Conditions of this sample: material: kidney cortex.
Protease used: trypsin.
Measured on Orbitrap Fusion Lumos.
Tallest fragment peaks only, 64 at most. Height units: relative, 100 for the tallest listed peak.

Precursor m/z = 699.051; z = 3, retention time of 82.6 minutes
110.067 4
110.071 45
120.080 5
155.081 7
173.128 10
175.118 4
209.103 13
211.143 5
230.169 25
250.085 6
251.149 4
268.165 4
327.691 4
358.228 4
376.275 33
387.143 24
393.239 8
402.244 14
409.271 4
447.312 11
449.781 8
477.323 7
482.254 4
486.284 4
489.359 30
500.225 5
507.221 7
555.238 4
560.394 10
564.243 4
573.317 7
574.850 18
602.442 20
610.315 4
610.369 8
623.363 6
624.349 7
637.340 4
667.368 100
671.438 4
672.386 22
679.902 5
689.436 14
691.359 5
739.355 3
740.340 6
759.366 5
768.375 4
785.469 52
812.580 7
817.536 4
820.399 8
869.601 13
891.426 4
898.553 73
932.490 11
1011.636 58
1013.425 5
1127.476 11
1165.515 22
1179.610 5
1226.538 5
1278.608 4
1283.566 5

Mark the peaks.
- Imm-H, 110.071
- tag ion, 230.169
- internal-GPL, 268.165
- y(1), 376.275
- b(2), 482.254
- y(2), 489.359
- b(7)(2+), 507.221
- b(8)-18(2+), 555.238
- b(8)(2+), 564.243
- y(3), 602.442
- b(4), 740.340
- y(5), 812.580
- y(6), 869.601
- b(7), 1013.425
- b(8), 1127.476
- b(9), 1226.538
- b(10), 1283.566

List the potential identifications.
(tmt)-HN(deam)EETGDNVGPLIIK(tmt) - fairly high

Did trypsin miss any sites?
Missed cleavages: none.